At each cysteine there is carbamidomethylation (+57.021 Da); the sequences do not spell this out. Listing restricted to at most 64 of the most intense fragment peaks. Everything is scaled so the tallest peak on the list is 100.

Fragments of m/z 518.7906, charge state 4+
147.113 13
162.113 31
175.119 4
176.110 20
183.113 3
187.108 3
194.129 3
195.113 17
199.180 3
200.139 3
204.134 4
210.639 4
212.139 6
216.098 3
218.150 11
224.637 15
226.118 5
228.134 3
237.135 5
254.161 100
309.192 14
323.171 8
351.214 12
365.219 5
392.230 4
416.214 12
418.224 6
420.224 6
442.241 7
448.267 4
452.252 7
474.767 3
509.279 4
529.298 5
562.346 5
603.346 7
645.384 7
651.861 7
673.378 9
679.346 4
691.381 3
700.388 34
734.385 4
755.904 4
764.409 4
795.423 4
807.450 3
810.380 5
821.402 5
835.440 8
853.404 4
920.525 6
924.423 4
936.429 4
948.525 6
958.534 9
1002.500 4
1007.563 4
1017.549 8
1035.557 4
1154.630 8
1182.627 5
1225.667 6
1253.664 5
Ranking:
1. RPPPPQPSTRPPQALSFAK 99%
Formula: C94H150N28O25
Theoretical neutral mass: 2071.1327 Da
Precursor error: +0.3 ppm
Bond coverage: 10 of 18
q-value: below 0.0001
Protein: Acrosin (JEQ12_015287, A0A836D4Z8)
Position in protein: 354-372
Residues whose order the peaks leave open: R1-P2, P5-Q6, S8-R10, P11-L15
Annotated peaks:
147.113 y1
176.110 b3(2+)
183.113 y3(2+)
195.113 int(PP)
200.139 y2-18
218.150 y2
224.637 b4(2+)
226.118 int(PQ)
237.135 b2-17
254.161 b2
323.171 int(PPQ)
351.214 b3
365.219 y3
420.224 int(PPPQ)
442.241 int(PSTR)
448.267 b4
452.252 y4
645.384 a6
651.861 y12(2+)
673.378 b6
691.381 y13-18(2+)
700.388 y13(2+)
755.904 y14-17(2+)
958.534 y9

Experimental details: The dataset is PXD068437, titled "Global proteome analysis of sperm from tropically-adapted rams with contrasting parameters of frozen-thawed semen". Sample: Ovis aries. Label-free shotgun proteomics of sperm from tropically adapted hair rams classified as high or low semen freezability based on the loss of post-thaw motility. Each ram contributed two pooled sperm samples, from odd- and even-numbered collection days, each run in technical duplicate. The aim was to find proteins linked to sperm cryotolerance. Sample details: strain: hair sheep. Digestion: trypsin. Spectra from Q Exactive Plus.